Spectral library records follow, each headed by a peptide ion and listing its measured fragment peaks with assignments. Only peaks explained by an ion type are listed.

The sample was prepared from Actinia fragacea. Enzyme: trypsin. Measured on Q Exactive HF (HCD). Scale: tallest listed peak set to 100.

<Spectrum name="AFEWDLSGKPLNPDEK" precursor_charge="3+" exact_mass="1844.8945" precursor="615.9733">
<msms>
  <peak mz="102.056" intensity="12" ann="imm. E"/>
  <peak mz="120.081" intensity="100" ann="imm. F"/>
  <peak mz="129.103" intensity="35" ann="y1-H2O"/>
  <peak mz="130.087" intensity="10" ann="y1-NH3"/>
  <peak mz="147.113" intensity="24" ann="y1"/>
  <peak mz="159.092" intensity="17" ann="imm. W"/>
  <peak mz="173.129" intensity="5" ann="LS-CO internal"/>
  <peak mz="186.124" intensity="9" ann="GK internal"/>
  <peak mz="191.118" intensity="76" ann="a2"/>
  <peak mz="201.124" intensity="10" ann="LS internal"/>
  <peak mz="219.113" intensity="32" ann="b2"/>
  <peak mz="229.119" intensity="7" ann="DL internal"/>
  <peak mz="249.124" intensity="7" ann="FE-CO internal"/>
  <peak mz="258.145" intensity="13" ann="y2-H2O"/>
  <peak mz="273.156" intensity="5" ann="SGK internal"/>
  <peak mz="276.156" intensity="16" ann="y2"/>
  <peak mz="277.118" intensity="6" ann="FE internal"/>
  <peak mz="302.115" intensity="8" ann="WD internal"/>
  <peak mz="325.187" intensity="4" ann="PLN internal"/>
  <peak mz="348.155" intensity="5" ann="b3"/>
  <peak mz="413.146" intensity="10" ann="EWD-H2O internal"/>
  <peak mz="431.157" intensity="6" ann="EWD internal"/>
  <peak mz="488.235" intensity="21" ann="y4"/>
  <peak mz="542.785" intensity="5" ann="y10(2+)"/>
  <peak mz="599.327" intensity="8" ann="y11(2+)"/>
  <peak mz="602.277" intensity="5" ann="y5"/>
  <peak mz="656.840" intensity="11" ann="y12(2+)"/>
  <peak mz="749.878" intensity="12" ann="y13(2+)"/>
  <peak mz="805.391" intensity="4" ann="y14-H2O(2+)"/>
  <peak mz="812.414" intensity="33" ann="y7"/>
  <peak mz="814.404" intensity="8" ann="y14(2+)"/>
  <peak mz="814.903" intensity="9" ann="y14(2+)+i"/>
  <peak mz="997.530" intensity="8" ann="y9"/>
  <peak mz="1084.564" intensity="11" ann="y10"/>
</msms>
</Spectrum>
Posterior probability: 0.99

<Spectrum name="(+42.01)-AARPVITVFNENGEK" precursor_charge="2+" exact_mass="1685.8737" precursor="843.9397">
<msms>
  <peak mz="102.055" intensity="26" ann="imm. E"/>
  <peak mz="120.080" intensity="60" ann="imm. F"/>
  <peak mz="129.102" intensity="97" ann="y1-H2O"/>
  <peak mz="130.086" intensity="44" ann="y1-NH3"/>
  <peak mz="147.112" intensity="100" ann="y1"/>
  <peak mz="258.144" intensity="25" ann="y2-H2O"/>
  <peak mz="333.176" intensity="40" ann="y3"/>
  <peak mz="341.194" intensity="57" ann="b3"/>
  <peak mz="447.216" intensity="45" ann="y4"/>
  <peak mz="650.396" intensity="37" ann="b6"/>
  <peak mz="673.280" intensity="22" ann="y6-NH3"/>
  <peak mz="751.442" intensity="31" ann="b7"/>
  <peak mz="822.518" intensity="24" ann="a8"/>
  <peak mz="834.931" intensity="32" ann="precursor-H2O(2+)"/>
  <peak mz="835.427" intensity="79" ann="precursor-NH3(2+)"/>
  <peak mz="837.370" intensity="39" ann="y7"/>
  <peak mz="850.510" intensity="71" ann="b8"/>
  <peak mz="997.568" intensity="46" ann="b9"/>
  <peak mz="1111.619" intensity="22" ann="b10"/>
  <peak mz="1212.670" intensity="22" ann="a11"/>
  <peak mz="1240.666" intensity="45" ann="b11"/>
  <peak mz="1346.685" intensity="43" ann="y12"/>
  <peak mz="1354.705" intensity="26" ann="b12"/>
  <peak mz="1540.765" intensity="33" ann="b14"/>
</msms>
</Spectrum>
Posterior probability: 0.99

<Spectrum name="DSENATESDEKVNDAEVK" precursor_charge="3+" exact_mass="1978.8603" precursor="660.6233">
<msms>
  <peak mz="102.055" intensity="54" ann="imm. E"/>
  <peak mz="129.102" intensity="100" ann="y1-H2O"/>
  <peak mz="130.086" intensity="23" ann="y1-NH3"/>
  <peak mz="147.112" intensity="66" ann="y1"/>
  <peak mz="175.071" intensity="56" ann="a2"/>
  <peak mz="185.055" intensity="30" ann="b2-H2O"/>
  <peak mz="186.087" intensity="17" ann="NA internal"/>
  <peak mz="199.070" intensity="26" ann="SE-H2O internal"/>
  <peak mz="203.065" intensity="47" ann="b2"/>
  <peak mz="214.117" intensity="13" ann="VN internal"/>
  <peak mz="216.097" intensity="21" ann="EN-CO internal"/>
  <peak mz="217.080" intensity="16" ann="SE internal"/>
  <peak mz="226.081" intensity="18" ann="EN-H2O internal"/>
  <peak mz="244.092" intensity="18" ann="EN internal"/>
  <peak mz="246.180" intensity="51" ann="y2"/>
  <peak mz="314.096" intensity="34" ann="b3-H2O"/>
  <peak mz="332.107" intensity="14" ann="b3"/>
  <peak mz="446.259" intensity="25" ann="y4"/>
  <peak mz="516.269" intensity="20" ann="y9(2+)"/>
  <peak mz="617.298" intensity="28" ann="y11(2+)"/>
  <peak mz="672.813" intensity="12" ann="y12-H2O(2+)"/>
  <peak mz="675.328" intensity="30" ann="y6"/>
  <peak mz="681.818" intensity="27" ann="y12(2+)"/>
  <peak mz="732.341" intensity="56" ann="y13(2+)"/>
  <peak mz="767.860" intensity="25" ann="y14(2+)"/>
  <peak mz="768.361" intensity="27" ann="y14(2+)+i"/>
  <peak mz="774.395" intensity="29" ann="y7"/>
  <peak mz="816.374" intensity="15" ann="y15-NH3(2+)"/>
  <peak mz="824.883" intensity="30" ann="y15(2+)"/>
  <peak mz="880.890" intensity="16" ann="y16-NH3(2+)"/>
  <peak mz="889.401" intensity="12" ann="y16(2+)"/>
  <peak mz="902.489" intensity="13" ann="y8"/>
  <peak mz="1031.532" intensity="15" ann="y9"/>
  <peak mz="1233.590" intensity="19" ann="y11"/>
</msms>
</Spectrum>
Posterior probability: 0.99